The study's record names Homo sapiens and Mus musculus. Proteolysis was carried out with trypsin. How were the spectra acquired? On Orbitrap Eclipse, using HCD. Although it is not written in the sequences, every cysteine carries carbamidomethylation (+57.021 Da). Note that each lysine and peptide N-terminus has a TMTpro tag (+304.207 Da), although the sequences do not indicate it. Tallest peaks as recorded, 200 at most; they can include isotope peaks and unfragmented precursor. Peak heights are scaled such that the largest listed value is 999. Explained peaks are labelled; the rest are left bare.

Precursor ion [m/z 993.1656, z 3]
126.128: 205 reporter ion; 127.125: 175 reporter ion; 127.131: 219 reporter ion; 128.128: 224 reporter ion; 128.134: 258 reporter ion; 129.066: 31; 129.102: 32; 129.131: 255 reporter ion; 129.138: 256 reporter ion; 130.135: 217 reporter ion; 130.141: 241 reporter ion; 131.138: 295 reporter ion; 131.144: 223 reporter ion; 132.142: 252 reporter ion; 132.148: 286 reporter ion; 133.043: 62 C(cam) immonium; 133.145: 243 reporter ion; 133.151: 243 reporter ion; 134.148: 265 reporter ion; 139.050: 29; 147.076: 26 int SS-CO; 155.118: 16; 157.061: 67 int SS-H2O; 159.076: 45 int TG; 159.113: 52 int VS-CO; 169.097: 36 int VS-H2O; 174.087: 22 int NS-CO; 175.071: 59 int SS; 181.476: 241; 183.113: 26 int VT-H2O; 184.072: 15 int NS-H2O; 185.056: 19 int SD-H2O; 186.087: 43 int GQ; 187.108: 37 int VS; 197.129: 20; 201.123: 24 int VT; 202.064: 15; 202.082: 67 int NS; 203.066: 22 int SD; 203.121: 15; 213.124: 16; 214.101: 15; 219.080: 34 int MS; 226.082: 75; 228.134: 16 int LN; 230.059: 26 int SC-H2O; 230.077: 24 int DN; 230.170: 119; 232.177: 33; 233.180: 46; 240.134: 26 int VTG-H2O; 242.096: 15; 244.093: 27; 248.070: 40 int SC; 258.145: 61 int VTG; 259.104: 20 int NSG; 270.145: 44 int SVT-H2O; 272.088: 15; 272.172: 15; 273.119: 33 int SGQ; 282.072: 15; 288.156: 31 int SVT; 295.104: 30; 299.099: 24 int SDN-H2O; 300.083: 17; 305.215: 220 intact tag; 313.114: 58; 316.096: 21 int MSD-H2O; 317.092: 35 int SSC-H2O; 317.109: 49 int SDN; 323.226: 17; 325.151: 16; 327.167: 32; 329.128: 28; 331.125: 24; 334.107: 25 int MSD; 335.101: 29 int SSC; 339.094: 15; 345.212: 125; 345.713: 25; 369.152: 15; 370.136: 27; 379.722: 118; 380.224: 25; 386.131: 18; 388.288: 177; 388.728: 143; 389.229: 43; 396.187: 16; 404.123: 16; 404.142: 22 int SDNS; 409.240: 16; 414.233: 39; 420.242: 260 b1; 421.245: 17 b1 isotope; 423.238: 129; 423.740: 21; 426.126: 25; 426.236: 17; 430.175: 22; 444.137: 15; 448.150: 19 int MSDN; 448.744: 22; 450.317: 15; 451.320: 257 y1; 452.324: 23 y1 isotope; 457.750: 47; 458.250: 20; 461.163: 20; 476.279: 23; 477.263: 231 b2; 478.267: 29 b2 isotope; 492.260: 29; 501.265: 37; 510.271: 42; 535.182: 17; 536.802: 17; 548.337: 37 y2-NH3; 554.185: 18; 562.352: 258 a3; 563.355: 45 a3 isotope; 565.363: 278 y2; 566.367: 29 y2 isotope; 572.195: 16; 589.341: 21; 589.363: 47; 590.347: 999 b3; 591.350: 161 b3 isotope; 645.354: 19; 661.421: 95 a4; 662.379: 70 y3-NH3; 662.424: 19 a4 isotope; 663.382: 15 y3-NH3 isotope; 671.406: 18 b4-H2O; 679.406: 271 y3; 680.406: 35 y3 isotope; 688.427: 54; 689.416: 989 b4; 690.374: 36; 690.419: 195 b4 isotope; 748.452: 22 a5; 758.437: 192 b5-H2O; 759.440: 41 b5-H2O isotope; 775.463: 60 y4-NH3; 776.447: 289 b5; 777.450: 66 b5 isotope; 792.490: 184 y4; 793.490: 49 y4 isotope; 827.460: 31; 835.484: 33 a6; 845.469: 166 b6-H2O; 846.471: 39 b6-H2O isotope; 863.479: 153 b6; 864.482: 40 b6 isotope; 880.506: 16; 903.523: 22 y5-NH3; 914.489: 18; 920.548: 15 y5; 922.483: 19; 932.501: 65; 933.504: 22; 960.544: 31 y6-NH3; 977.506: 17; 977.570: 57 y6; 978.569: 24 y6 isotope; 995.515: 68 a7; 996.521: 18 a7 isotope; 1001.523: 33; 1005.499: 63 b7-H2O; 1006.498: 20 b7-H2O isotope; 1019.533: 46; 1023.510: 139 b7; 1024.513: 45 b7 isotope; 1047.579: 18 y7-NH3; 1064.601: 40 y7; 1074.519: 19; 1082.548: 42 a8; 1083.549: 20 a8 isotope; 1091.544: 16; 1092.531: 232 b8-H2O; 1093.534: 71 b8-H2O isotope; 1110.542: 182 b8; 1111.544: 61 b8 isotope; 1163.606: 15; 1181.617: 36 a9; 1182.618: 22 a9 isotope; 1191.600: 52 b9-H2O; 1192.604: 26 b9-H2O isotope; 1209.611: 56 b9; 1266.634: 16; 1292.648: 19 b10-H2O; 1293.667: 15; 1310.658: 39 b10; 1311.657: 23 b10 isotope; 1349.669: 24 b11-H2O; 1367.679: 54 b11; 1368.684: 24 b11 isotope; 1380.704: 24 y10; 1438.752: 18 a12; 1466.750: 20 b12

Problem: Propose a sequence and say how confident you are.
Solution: N[Deamidated]GLVSSCSVTGVMSDNSGQLNNK
P(correct): 0.99
Close rivals: n/a

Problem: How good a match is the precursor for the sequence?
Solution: The error is -0.9 ppm relative to the theoretical m/z of 993.1665.

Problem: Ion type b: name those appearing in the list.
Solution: b1, b2, b3, b4, b5, b6, b7, b8, b9, b10, b11 and b12.